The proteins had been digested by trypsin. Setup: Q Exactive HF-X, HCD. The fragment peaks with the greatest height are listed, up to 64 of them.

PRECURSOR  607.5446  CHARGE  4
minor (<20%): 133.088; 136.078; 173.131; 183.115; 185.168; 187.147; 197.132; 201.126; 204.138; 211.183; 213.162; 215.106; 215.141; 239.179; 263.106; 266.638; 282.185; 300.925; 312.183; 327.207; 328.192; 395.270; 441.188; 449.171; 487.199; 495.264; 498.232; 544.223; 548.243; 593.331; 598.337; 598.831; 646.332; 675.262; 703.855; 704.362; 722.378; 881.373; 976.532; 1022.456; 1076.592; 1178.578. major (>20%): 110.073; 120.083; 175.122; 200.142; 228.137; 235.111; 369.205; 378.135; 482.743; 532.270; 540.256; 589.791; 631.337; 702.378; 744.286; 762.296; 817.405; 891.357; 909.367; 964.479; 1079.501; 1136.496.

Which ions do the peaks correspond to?
175.122 -> y1 +R, 312.183 -> y2 +H, 369.205 -> y3 +G, 532.270 -> y4 +Y, 266.638 -> y4 2+, 631.337 -> y5 +V, 702.378 -> y6 +A, 817.405 -> y7 +D, 964.479 -> y8 +F, 482.743 -> y8 2+, 1079.501 -> y9 +D, 540.256 -> y9 2+, 1178.578 -> y10 +V, 589.791 -> y10 2+, 646.332 -> y11 2+ +L, 487.199 -> b4, 544.223 -> b5 +G, 675.262 -> b6 +M, 762.296 -> b7 +S, 909.367 -> b8 +F, 1022.456 -> b9 +L, 1136.496 -> b10 +N, 744.286 -> b7-H2O, 891.357 -> b8-H2O, 881.373 -> a8, 185.168 -> internal LV-CO, 200.142 -> internal LN-CO, 213.162 -> internal LV, 215.106 -> internal VD, 228.137 -> internal LN, 235.111 -> internal SF, 263.106 -> internal DF, 327.207 -> internal NLV, 328.192 -> internal LVD, 378.135 -> internal DFD, 449.171 -> internal DFDA, 110.073 -> H immonium, 120.083 -> F immonium, 136.078 -> Y immonium

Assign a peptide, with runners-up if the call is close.
SDFHGMSFLNLVDFDAVYGHR
Certainty: 0.99

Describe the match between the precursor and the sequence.
The calculated m/z comes out at 607.5351, for an error of +15.6 ppm.

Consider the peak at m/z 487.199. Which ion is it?
The annotation at m/z 487.199 is b4, which stands for the first 4 residues (SDFH), charge 1+.

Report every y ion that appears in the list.
y1, y2, y3, y4, y5, y6, y7, y8, y9, y10 and y11.